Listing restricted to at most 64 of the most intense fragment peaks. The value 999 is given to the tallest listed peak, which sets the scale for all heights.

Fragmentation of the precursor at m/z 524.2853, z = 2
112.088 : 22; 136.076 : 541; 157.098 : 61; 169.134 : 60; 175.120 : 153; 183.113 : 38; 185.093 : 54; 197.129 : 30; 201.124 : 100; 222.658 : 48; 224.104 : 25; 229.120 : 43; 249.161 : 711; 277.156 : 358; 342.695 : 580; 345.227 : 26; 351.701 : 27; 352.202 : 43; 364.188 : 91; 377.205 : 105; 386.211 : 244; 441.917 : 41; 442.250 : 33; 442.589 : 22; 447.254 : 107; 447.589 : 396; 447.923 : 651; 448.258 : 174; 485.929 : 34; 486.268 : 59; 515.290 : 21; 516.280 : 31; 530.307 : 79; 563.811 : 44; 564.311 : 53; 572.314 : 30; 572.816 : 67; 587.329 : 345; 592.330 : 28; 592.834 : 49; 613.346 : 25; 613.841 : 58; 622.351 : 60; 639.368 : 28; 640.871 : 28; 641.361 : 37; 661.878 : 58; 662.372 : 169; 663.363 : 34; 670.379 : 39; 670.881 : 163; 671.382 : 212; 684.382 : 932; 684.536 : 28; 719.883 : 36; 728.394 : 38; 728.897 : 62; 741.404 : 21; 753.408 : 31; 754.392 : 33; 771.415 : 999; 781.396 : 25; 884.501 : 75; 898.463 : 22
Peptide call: YLSPGGQGIR [very high, 99%]
Chemical formula: C46H74N14O14; Calculated monoisotopic mass: 1046.5509 Da; Error: +4.9 ppm; Backbone bonds with an ion: 7 of 9; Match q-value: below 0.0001; Stretches of unproven order: G6-Q7, G8-I9
Peaks accounted for:
112.088 → R-17 immonium
136.076 → Y immonium
157.098 → int SP-28
175.120 → y1
183.113 → int LS-18
185.093 → int SP
201.124 → int LS
249.161 → a2
277.156 → b2
342.695 → y7^2
345.227 → y3
364.188 → b3
377.205 → y8-18^2
386.211 → y8^2
530.307 → y5
587.329 → y6
684.382 → y7
753.408 → y8-18
754.392 → y8-17
771.415 → y8
884.501 → y9

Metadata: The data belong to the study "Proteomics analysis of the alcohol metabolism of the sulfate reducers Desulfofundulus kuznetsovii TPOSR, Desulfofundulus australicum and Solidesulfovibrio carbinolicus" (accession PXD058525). Mid-exponential cells pelleted, sonicated, reduced (DTT), urea-denatured, acrylamide-alkylated, protein aggregation capture on magnetic beads, on-bead trypsin digestion, C8 cleanup; label-free nLC-MS/MS on Orbitrap Exploris 480. Experimental condition: material: cells; genotype: wild type; treatment: electron donor: methanol; dose: 20 mM; medium: sulfate basal medium with cobalt and vitamin B12; time: mid-exponential phase. Protein digestion was performed with trypsin. Instrument and fragmentation method: Orbitrap Exploris 480, HCD.